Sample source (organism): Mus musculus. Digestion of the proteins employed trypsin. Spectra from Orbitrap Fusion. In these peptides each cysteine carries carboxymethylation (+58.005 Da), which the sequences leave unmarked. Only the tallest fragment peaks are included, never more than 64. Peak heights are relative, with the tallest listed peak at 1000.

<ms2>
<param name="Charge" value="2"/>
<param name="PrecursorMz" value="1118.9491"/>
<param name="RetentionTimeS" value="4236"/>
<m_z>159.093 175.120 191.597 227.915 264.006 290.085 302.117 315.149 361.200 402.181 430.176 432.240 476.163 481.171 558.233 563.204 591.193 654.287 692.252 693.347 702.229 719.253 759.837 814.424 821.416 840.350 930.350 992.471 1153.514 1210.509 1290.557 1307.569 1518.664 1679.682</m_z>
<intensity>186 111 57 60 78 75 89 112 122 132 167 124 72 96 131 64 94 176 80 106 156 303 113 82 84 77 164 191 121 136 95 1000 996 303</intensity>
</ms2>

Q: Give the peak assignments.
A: 175.120 y1 +R | 361.200 y2 +W | 432.240 y3 +A | 693.347 y5 +NF | 821.416 y6 +Q | 992.471 y8 +GN | 1210.509 y10 +GC | 1307.569 y11 +P | 654.287 y11++ | 1518.664 y13 +PN | 759.837 y13++ | 1679.682 y14 +C | 840.350 y14++ | 430.176 b4 | 558.233 b5 +Q | 719.253 b6 +C | 930.350 b8 +PN | 1290.557 y11-NH3 | 702.229 b6-NH3 | 402.181 a4 | 290.085 internal-QC | 302.117 internal-DW | 315.149 internal-WQ | 476.163 internal-WQC | 591.193 internal-DWQC | 159.093 W immonium

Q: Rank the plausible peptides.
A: AGDWQCPNPGCGNQNFAWR
P(correct): 99%

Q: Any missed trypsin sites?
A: It has none.